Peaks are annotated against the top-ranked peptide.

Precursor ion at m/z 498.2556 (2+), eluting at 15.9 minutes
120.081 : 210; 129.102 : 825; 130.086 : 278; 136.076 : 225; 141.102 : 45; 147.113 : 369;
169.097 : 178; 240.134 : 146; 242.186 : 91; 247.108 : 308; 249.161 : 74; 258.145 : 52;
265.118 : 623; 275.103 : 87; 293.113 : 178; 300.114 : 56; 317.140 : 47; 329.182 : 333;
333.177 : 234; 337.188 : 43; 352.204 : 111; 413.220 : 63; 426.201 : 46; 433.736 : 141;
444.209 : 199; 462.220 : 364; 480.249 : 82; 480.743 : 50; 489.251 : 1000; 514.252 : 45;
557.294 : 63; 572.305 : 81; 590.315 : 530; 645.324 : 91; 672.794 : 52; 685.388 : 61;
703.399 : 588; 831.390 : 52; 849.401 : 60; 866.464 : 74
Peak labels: precursor-18^2 = 489.251, y1-18 = 129.102, a2 = 265.118, y6 = 703.399, y5 = 590.315, y1 = 147.113, y4 = 462.220, y1-17 = 130.086, y3 = 333.177, imm Y = 136.076, y4-18 = 444.209, b2 = 293.113, y7^2 = 433.736, y6^2 = 352.204, internal-LK = 242.186, b5-18 = 645.324, b2-18 = 275.103, y5-18 = 572.305, y7 = 866.464, y6-18 = 685.388, b7 = 849.401, y2-18 = 258.145, b7-18 = 831.390
Match: EYLKEGEK
ID confidence: 99%
Mods: none
Precursor mass error: -0.5 ppm
Bond coverage: 6 of 7
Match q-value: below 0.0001
Protein match: Sushi domain-containing protein (A0A8C4NRY6)
Location: 194-201
Organism: Dicentrarchus labrax
Measured neutral mass: 994.497 Da

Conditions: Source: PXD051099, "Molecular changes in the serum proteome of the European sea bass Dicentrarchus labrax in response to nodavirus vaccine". The sample was sourced from Dicentrarchus labrax. Experimental condition: material: blood serum. Proteolytic enzyme: trypsin. The spectra were recorded on Orbitrap Exploris 480.